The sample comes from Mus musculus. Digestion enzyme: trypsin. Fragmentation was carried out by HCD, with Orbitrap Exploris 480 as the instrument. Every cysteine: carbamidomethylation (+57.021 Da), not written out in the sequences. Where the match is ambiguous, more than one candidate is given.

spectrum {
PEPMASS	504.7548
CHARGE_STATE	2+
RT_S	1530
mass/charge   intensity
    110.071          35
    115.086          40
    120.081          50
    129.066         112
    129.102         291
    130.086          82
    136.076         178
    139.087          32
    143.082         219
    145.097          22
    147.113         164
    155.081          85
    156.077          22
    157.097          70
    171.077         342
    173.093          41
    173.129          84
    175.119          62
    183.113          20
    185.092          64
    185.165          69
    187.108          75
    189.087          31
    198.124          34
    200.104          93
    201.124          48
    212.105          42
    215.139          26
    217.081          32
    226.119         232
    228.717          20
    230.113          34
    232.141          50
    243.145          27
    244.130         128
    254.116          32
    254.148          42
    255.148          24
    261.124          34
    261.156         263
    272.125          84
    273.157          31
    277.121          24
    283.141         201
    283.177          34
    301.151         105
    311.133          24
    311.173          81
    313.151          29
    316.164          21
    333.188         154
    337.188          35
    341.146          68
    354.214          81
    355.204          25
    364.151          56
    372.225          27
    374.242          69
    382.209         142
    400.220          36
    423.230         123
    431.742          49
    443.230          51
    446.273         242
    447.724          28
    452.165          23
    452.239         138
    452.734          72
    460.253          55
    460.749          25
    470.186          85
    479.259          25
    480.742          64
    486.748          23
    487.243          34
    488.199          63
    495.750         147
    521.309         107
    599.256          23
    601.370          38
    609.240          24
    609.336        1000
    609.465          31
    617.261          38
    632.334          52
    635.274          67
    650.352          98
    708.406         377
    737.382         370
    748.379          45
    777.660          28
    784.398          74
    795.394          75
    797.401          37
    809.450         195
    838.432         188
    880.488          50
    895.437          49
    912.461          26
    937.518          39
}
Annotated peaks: 147.11 -> y1, 261.16 -> y2, 374.24 -> y3, 521.31 -> y4, 650.35 -> y5, 737.38 -> y6, 838.43 -> y7, 171.08 -> b2, 272.13 -> b3, 488.20 -> b5, 635.27 -> b6, 129.10 -> y1-H2O, 130.09 -> y1-NH3, 243.15 -> y2-H2O, 254.12 -> b3-H2O, 341.15 -> b4-H2O, 470.19 -> b5-H2O, 617.26 -> b6-H2O, 143.08 -> a2, 244.13 -> a3, 495.75 -> precursor-H2O(2+), 364.15 -> internal SEF, 120.08 -> immonium F
Proposed peptide: (+26.02)-SGTSEFLNK, 85%; alternatively other, 15%
Modified residues: an acetaldehyde adduct on the N-terminus
Precursor error: +2.6 ppm
Share of listed intensity explained: 34%
Backbone bonds with an ion: 7 of 8
Protein's organism: Mus musculus